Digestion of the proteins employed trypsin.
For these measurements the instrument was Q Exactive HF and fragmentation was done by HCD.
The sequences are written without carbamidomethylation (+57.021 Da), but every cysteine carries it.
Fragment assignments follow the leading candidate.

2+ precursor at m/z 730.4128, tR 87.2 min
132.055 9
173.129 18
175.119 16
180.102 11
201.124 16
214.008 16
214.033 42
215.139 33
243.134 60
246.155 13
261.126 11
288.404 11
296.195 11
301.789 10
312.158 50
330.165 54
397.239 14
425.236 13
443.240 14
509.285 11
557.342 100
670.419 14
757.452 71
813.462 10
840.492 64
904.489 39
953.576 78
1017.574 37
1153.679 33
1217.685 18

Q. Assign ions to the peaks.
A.
- y_5, 557.34
- y_9-CH4SO, 953.58
- y_7, 757.45
- y_8-CH4SO, 840.49
- b_2, 243.13
- b_3, 330.17
- b_3-H2O, 312.16
- y_8, 904.49
- y_9, 1017.57
- a_2, 215.14
- int SI-CO, 173.13
- y_11, 1217.69
- y_1, 175.12
- int SI, 201.12
- y_6, 670.42
- y_2, 246.16
- b_4-H2O, 425.24
- y_9(2+), 509.29
- int LM[Oxidation], 261.13

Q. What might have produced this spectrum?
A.
1) IESILM[Oxidation]SLPLTAR	near certain, 99%

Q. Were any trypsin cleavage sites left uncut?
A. The peptide contains none.